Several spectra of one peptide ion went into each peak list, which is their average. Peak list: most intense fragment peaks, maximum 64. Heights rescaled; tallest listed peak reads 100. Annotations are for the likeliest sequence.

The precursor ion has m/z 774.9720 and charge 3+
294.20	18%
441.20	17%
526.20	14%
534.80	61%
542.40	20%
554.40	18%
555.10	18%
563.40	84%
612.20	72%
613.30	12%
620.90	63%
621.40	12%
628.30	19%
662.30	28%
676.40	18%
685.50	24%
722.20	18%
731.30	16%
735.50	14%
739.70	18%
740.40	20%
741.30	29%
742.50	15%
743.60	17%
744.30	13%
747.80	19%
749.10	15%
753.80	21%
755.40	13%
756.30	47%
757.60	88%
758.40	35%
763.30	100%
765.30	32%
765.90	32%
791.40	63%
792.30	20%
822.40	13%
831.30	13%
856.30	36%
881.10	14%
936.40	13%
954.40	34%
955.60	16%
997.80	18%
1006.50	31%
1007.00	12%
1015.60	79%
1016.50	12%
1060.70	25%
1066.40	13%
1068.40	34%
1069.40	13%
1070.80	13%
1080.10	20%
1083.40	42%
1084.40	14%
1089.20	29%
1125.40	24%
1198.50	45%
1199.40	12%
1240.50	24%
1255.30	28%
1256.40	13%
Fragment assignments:
- y2+, 294.20
- y3+, 441.20
- y4+, 555.10
- y5+, 612.20
- y6+, 741.30
- y7+, 856.30
- y9+, 1068.40
- y9++, 534.80
- y10+, 1125.40
- y10++, 563.40
- y11+, 1240.50
- y11++, 620.90
- y12++, 685.50
- y14++, 831.30
- y15++, 881.10
- b6+, 662.30
- b7+, 791.40
- b8+, 954.40
- b9+, 1083.40
- b10+, 1198.50
- b11++, 628.30
- b18++, 1015.60
- y10-H2O++, 554.40
- y14-H2O++, 822.40
- b9-NH3+, 1066.40
- b18-H2O++, 1006.50
- b19-H2O++, 1080.10
- b8-H2O+ or y16-H2O++, 936.40
- y5+ iso1, 613.30
- b7+ iso1, 792.30
- b8+ iso1, 955.60
- y9+ iso1, 1069.40
- b9+ iso1, 1084.40
- b10+ iso1, 1199.40
Match: QM(ox)ASEVEYEDGPDDEGNM(ox)FK (0.99)
Modified residues: oxidation on M2 and oxidation on M18; Formula: C95H139N23O41S2; Explained intensity: 58%; Protein: Cytochrome c1, heme protein, mitochondrial (cyt1, O59680); Species: Schizosaccharomyces pombe

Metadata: In terms of species, the sample is from Schizosaccharomyces pombe. The peptide ions were fragmented by CID. Fragment m/z values are accurate only to about 0.5.